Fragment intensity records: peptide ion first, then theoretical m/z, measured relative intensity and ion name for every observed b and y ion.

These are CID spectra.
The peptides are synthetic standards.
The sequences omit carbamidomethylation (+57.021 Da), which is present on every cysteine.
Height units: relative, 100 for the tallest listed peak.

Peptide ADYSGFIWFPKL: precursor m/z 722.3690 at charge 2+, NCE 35
260.197	11	y2
350.135	3	b3
357.250	56	y3
437.167	6	b4
475.779	4	y7(2+)
494.188	10	b5
504.318	100	y4
547.805	3	y9(2+)
629.337	61	y10(2+)
641.257	24	b6
656.822	45	b11(2+)
686.850	6	y11(2+)
690.397	63	y5
754.341	34	b7
803.481	30	y6
940.420	80	b8
950.550	14	y7
1007.571	28	y8
1087.488	72	b9
1094.603	17	y9
1184.541	10	b10
1257.667	5	y10
1312.636	2	b11

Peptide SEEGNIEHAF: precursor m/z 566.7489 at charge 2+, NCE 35
166.086	4	y1
217.082	46	b2
237.123	5	y2
346.124	15	b3
374.182	29	y3
403.146	5	b4
448.691	4	b8(2+)
458.712	25	y8(2+)
484.209	25	b9(2+)
503.225	86	y4
517.189	13	b5
523.233	4	y9(2+)
616.309	42	y5
630.273	24	b6
730.352	15	y6
759.316	8	b7
787.373	63	y7
896.374	8	b8
916.416	100	y8
967.412	11	b9

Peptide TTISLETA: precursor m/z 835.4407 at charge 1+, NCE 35
403.219	7	b4
433.229	5	y4
516.303	26	b5
520.261	22	y5
633.345	34	y6
645.345	100	b6
746.393	88	b7

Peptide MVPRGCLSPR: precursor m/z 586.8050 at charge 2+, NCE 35
175.119	8	y1
231.116	10	b2
272.172	15	y2
359.204	11	y3
423.224	3	y7(2+)
451.223	14	b8(2+)
471.751	100	y8(2+)
472.288	36	y4
484.270	22	b4
499.749	3	b9(2+)
521.285	15	y9(2+)
541.292	26	b5
632.318	7	y5
689.340	79	y6
701.322	7	b6
814.406	18	b7
901.438	77	b8
942.494	10	y8
998.491	12	b9

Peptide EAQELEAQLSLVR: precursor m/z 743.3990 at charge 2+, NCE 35
274.187	21	y2
329.146	5	b3
387.271	67	y3
458.188	6	b4
474.303	100	y4
571.272	23	b5
587.388	42	y5
643.359	26	y11(2+)
678.878	4	y12(2+)
700.315	25	b6
715.446	38	y6
771.352	16	b7
786.483	70	y7
899.411	21	b8
915.526	84	y8
1012.495	58	b9
1028.610	26	y9
1099.527	52	b10
1157.652	19	y10
1212.611	10	b11
1311.679	32	b12

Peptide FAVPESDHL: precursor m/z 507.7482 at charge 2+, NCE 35
219.113	33	b2
318.181	29	b3
349.161	9	y6(2+)
398.695	18	y7(2+)
442.201	3	b8(2+)
471.220	1	y4
600.262	1	y5
697.315	100	y6
796.384	12	y7

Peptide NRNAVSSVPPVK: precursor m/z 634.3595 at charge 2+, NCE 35
271.151	1	b2
313.697	2	y6(2+)
343.234	8	y3
414.720	1	b8(2+)
440.287	76	y4
456.231	1	b4
463.246	2	b9(2+)
511.773	3	b10(2+)
539.355	3	y5
555.300	5	b5
561.307	2	b11(2+)
577.338	3	y11(2+)
626.387	46	y6
713.419	5	y7
729.364	6	b7
812.488	3	y8
828.432	100	b8
883.525	2	y9
925.485	3	b9
997.568	4	y10
1121.606	10	b11

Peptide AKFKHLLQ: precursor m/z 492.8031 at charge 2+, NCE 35
147.076	22	y1
200.139	23	b2
260.160	18	y2
347.208	16	b3
363.227	3	b6(2+)
373.245	6	y3
393.237	6	y6(2+)
419.769	62	b7(2+)
457.285	21	y7(2+)
475.303	63	b4
510.303	42	y4
612.362	5	b5
638.398	22	y5
725.446	34	b6
785.467	100	y6
838.530	94	b7

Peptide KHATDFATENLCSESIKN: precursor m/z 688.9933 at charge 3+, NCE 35
261.156	12	y2
374.240	3	y3
386.193	2	b7(2+)
419.192	3	y7(2+)
436.717	2	b8(2+)
461.272	8	y4
475.734	2	y8(2+)
501.238	9	b9(2+)
532.756	5	y9(2+)
553.273	3	b5
558.259	16	b10(2+)
590.314	6	y5
597.277	4	y10(2+)
614.801	47	b11(2+)
647.801	5	y11(2+)
677.346	29	y6
694.817	4	b12(2+)
700.341	1	b6
738.333	8	b13(2+)
756.854	3	y13(2+)
771.378	6	b7
802.854	23	b14(2+)
814.367	2	y14(2+)
837.377	36	y7
846.370	15	b15(2+)
864.891	2	y15(2+)
872.426	4	b8
900.409	2	y16(2+)
902.912	100	b16(2+)
950.461	7	y8
966.960	90	b17(2+)
968.939	12	y17(2+)
1001.469	4	b9
1064.504	5	y9
1115.512	2	b10
1228.596	2	b11

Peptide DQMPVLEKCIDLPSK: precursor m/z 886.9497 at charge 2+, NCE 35
331.198	29	y3
375.133	4	b3
444.282	58	y4
472.186	1	b4
559.309	8	y5
571.254	3	b5
601.826	5	y10(2+)
651.360	2	y11(2+)
665.312	1	b11(2+)
672.393	3	y6
684.339	4	b6
699.887	100	y12(2+)
765.407	37	y13(2+)
813.381	11	b7
829.436	55	y14(2+)
832.423	19	y7
941.476	1	b8
960.518	23	y8
1089.561	23	y9
1101.507	3	b9
1202.645	22	y10
1214.591	11	b10
1301.713	4	y11
1329.618	71	b11
1398.766	49	y12
1442.702	25	b12
1529.807	4	y13